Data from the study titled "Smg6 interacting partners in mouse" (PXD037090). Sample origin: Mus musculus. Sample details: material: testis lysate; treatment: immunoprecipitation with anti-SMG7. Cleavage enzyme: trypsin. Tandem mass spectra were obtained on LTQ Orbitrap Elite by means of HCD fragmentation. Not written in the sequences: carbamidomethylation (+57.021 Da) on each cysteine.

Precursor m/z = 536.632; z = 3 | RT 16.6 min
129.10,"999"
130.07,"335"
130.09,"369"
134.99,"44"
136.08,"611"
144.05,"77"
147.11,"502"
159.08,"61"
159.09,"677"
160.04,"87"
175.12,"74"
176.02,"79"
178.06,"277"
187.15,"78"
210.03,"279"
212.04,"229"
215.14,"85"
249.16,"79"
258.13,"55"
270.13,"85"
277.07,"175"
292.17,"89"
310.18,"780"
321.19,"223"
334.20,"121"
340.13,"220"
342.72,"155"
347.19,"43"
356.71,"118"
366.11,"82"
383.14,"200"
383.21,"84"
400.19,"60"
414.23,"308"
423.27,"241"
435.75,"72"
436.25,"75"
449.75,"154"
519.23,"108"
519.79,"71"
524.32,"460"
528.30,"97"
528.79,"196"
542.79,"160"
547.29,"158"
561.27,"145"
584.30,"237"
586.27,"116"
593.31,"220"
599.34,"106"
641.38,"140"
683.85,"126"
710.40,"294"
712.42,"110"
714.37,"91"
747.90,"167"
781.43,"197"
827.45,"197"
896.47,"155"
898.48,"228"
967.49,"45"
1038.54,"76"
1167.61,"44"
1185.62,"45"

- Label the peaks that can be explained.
  147.11: y1 +K
310.18: y2 +Y
423.27: y3 +L
524.32: y4 +T
710.40: y5 +W
781.43: y6 +A
896.47: y7 +D
967.49: y8 +A
683.85: y11++ +RQD
747.90: y12++ +K
641.38: b5
321.19: b5++
712.42: b6 +A
356.71: b6++
827.45: b7 +D
414.23: b7++
898.48: b8 +A
449.75: b8++
542.79: b9++ +W
1185.62: b10 +T
593.31: b10++
129.10: y1-H2O
130.09: y1-NH3
292.17: y2-H2O
347.19: y5-NH3++
1167.61: b10-H2O
584.30: b10-H2O++
187.15: int. TL-CO
215.14: int. TL
258.13: int. AW
528.30: int. KRQD
136.08: imm Y
159.09: imm W

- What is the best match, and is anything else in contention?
  LKRQDADAWTLYK
Estimated confidence: fairly high, 90%

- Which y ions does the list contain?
  y1, y2, y3, y4, y5, y6, y7, y8, y11 and y12.